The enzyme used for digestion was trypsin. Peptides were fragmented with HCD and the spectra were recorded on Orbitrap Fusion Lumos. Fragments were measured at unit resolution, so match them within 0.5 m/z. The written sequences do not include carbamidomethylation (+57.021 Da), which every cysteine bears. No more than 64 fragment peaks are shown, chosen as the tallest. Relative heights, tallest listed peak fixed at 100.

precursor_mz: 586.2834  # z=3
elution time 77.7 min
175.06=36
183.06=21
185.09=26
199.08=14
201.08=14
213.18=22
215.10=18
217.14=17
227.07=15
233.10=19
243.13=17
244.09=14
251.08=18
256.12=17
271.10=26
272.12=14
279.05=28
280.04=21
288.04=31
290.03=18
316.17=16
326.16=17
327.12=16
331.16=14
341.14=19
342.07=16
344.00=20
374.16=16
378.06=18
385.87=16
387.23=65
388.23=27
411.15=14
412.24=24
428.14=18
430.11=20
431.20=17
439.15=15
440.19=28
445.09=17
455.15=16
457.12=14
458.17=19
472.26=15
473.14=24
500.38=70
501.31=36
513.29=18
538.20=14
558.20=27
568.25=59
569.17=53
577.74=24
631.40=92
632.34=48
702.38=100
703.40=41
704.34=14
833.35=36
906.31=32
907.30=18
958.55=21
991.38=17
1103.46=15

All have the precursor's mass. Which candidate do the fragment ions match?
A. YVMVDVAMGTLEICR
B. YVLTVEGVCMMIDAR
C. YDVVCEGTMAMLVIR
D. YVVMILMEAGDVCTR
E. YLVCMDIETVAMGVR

The peptide is YDVVCEGTMAMLVIR (C).

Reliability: almost certain
Peak annotations: 175.06 [y1], 251.08 [a2], 271.10 [y2-NH3], 279.05 [b2], 288.04 [y2], 316.17 [y5^2+], 378.06 [b3], 387.23 [y3], 412.24 [b7^2+], 500.38 [y4], 631.40 [y5], 632.34 [y5 13C], 702.38 [y6], 703.40 [y6 13C], 833.35 [y7], 906.31 [b8-H2O], 907.30 [b8-H2O 13C]